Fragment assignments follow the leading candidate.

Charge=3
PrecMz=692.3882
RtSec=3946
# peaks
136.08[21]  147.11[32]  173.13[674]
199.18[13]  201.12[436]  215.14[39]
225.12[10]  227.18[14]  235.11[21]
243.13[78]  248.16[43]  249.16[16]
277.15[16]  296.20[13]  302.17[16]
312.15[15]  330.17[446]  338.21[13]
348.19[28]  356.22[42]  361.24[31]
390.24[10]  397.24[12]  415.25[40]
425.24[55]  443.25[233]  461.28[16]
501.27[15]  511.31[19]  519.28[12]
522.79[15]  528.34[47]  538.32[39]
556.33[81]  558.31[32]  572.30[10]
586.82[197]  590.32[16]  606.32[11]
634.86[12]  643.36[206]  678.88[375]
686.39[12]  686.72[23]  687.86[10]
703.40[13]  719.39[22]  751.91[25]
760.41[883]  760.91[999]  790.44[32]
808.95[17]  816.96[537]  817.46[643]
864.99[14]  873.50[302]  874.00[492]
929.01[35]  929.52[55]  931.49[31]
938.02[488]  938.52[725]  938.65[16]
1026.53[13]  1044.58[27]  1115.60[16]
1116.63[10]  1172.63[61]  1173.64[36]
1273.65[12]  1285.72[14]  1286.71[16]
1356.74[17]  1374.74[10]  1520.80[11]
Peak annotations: [(147.11, "y1 +K"), (248.16, "y2 +T"), (361.24, "y3 +L"), (703.40, "y6 +RGE"), (817.46, "y7 +N"), (931.49, "y8 +N"), (1044.58, "y9 +L"), (522.79, "y9^2"), (558.31, "y10^2 +A"), (1172.63, "y11 +G"), (586.82, "y11^2"), (1285.72, "y12 +L"), (643.36, "y12^2"), (1356.74, "y13 +A"), (678.88, "y13^2"), (760.41, "y14^2 +Y"), (816.96, "y15^2 +L"), (873.50, "y16^2 +L"), (938.02, "y17^2 +E"), (201.12, "b2 +SL"), (330.17, "b3 +E"), (443.25, "b4 +L"), (556.33, "b5 +L"), (719.39, "b6 +Y"), (790.44, "b7 +A"), (864.99, "y16-NH3^2"), (929.01, "y17-H2O^2"), (312.15, "b3-H2O"), (425.24, "b4-H2O"), (538.32, "b5-H2O"), (173.13, "a2"), (302.17, "a3"), (415.25, "a4"), (528.34, "a5"), (686.39, "precursor-H2O^3"), (199.18, "LL-CO internal"), (215.14, "LT internal"), (225.12, "LE-H2O internal"), (227.18, "LL internal"), (235.11, "YA internal"), (243.13, "LE internal"), (249.16, "LY-CO internal"), (277.15, "LY internal"), (338.21, "LEL-H2O internal"), (348.19, "LYA internal"), (356.22, "LEL internal"), (390.24, "LLY internal"), (461.28, "LLYA internal"), (519.28, "ELLY internal"), (136.08, "imm(Y)"), (686.72, "precursor-H2O^3 13C"), (760.91, "y14^2 13C"), (874.00, "y16^2 13C"), (929.52, "y17-H2O^2 13C"), (938.52, "y17^2 13C"), (1286.71, "y12 13C")]
Rank 1: SLELLYALGALNNRGELTK
Estimated confidence: very strong, 99%
Chemical formula: C92H155N25O29
Calculated monoisotopic mass: 2074.1423 Da
Precursor error: +0.2 ppm
Share of listed intensity explained: 97%
Bonds covered: 15 of 18
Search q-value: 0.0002
Source protein: Pre-mRNA-splicing factor ATP-dependent RNA helicase-like protein cdc28 (cdc28, Q10752)
Taxon: Schizosaccharomyces pombe

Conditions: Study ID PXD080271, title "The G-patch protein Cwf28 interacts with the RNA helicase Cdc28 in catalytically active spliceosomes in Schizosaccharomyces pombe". Source species: Schizosaccharomyces pombe. Sample conditions: strain: h- cwf28-TAP::KanMX4; genotype: Cwf28 C-terminally TAP-tagged; material: tandem affinity purification eluate from cells; treatment: bait: Cwf28-TAP; medium: YE + 5S, 32 °C; extract: tandem affinity purification, tryptic digest. The protein sample was treated with trypsin for digestion. MS/MS on LTQ Orbitrap Elite, fragmentation by HCD.